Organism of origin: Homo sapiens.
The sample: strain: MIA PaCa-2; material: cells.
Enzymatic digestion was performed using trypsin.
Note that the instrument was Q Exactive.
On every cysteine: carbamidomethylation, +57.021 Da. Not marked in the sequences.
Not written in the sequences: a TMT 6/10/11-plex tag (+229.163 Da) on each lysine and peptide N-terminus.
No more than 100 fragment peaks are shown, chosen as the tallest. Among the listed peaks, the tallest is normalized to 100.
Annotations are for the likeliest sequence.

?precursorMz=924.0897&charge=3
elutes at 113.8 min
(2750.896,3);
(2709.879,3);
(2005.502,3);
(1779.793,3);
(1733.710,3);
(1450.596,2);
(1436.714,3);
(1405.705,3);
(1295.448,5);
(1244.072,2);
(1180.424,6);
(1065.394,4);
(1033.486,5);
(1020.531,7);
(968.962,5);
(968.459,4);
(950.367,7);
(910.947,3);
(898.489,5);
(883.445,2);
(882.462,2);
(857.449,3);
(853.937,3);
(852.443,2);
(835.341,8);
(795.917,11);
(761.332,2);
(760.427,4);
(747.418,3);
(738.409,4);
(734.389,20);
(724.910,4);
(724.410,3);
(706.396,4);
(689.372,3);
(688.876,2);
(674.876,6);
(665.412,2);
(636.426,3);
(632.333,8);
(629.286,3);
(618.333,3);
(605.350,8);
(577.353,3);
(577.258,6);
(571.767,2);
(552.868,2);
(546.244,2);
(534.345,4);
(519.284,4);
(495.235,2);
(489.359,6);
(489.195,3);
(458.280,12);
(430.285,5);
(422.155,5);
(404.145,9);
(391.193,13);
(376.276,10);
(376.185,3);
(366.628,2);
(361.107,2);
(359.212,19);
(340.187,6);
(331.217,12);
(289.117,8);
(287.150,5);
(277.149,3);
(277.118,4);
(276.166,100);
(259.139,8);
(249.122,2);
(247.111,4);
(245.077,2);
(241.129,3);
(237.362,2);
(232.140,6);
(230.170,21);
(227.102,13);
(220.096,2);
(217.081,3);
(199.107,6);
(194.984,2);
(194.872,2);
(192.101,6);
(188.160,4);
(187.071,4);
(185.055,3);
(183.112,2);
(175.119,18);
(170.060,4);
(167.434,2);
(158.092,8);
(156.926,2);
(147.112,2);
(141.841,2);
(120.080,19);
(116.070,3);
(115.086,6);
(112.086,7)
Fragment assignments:
112.086	imm(R-NH3)
120.080	imm(F)
158.092	y1-NH3
175.119	y1
187.071	int. AD
199.107	int. PE-CO
217.081	int. DT
227.102	int. PE
230.170	cleaved tag
245.077	int. DE
249.122	int. FE-CO
259.139	y2-NH3
276.166	y2
277.118	int. FE
331.217	a1
340.187	int. PEL
359.212	b1
376.185	int. VFE
391.193	y3
430.285	a2
458.280	b2
489.195	y4-NH3
519.284	b6 2+
577.258	y5
577.353	a3
605.350	b3
632.333	b8 2+
688.876	b9 2+
689.372	b9 2+ isotope
706.396	a4
734.389	b4
738.409	b10 2+
795.917	b11 2+
835.341	y7
910.947	b13 2+
950.367	y8
968.459	b14 2+
968.962	b14 2+ isotope
1020.531	b6-NH3
1065.394	y9
1180.424	y10
1295.448	y11
1733.710	y15
Interpretation: EVFEFRPELVN[+0.9840]DDDEEADDTR [confident, 99%]
Elemental formula: C115[13C]4H177N28[15N]O47; Monoisotopic mass: 2769.2456 Da; Explained intensity: 68%; Bond coverage: 16 of 20; Protein: Zinc finger CCCH domain-containing protein 15 (ZC3H15, Q8WU90); Position in protein: 293-313; Measured neutral mass: 2769.247 Da; Order not fixed by the main ion series: F5-R6, P7-E8, A17-D18